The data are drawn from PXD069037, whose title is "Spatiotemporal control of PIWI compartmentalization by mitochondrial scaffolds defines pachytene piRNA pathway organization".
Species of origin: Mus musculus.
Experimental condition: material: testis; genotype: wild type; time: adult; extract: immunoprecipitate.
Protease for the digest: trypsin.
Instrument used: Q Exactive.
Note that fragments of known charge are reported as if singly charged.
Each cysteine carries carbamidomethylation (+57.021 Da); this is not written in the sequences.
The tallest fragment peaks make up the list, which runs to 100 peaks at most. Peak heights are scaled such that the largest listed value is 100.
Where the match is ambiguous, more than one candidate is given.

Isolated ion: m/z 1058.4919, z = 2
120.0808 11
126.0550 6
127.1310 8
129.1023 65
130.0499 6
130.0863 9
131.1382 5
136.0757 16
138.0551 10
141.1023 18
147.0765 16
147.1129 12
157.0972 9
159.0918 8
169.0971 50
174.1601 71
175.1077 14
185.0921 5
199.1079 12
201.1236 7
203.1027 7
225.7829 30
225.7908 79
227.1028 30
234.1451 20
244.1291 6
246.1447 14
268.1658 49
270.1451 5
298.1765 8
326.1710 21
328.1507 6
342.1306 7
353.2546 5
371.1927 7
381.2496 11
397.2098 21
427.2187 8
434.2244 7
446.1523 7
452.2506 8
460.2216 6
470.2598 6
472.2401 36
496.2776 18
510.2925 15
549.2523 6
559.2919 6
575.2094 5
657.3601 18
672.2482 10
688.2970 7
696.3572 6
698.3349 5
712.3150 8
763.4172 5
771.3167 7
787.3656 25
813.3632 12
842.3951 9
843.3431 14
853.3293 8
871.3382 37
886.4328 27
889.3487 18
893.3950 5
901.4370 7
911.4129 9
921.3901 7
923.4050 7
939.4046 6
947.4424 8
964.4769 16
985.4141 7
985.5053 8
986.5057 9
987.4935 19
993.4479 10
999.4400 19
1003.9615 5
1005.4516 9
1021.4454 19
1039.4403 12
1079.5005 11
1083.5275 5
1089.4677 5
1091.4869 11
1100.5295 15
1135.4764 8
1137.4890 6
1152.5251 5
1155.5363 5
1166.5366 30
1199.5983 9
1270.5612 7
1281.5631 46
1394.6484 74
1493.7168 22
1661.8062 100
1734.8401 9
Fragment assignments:
m/z 130.05: y1-NH3+
m/z 147.08: y1+
m/z 199.11: b2+
m/z 246.14: y2+
m/z 328.15: b3+
m/z 427.22: b4+
m/z 472.24: y4+
m/z 688.30: b6+
m/z 787.37: b7+
m/z 886.43: b8+
m/z 985.51: b9+
m/z 986.51: b9+ 13C
m/z 1100.53: b10+
m/z 1199.60: b11+
Leading candidate: TPEVTCVVVDVSQDDPEVQ [probable]
PTMs: only the fixed ones
Formula: C88H142N22O36S
Error: +0.7 ppm
Explained intensity: 13%
Cleavages seen: 12 of 18
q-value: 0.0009
Observed mass: 2114.969 Da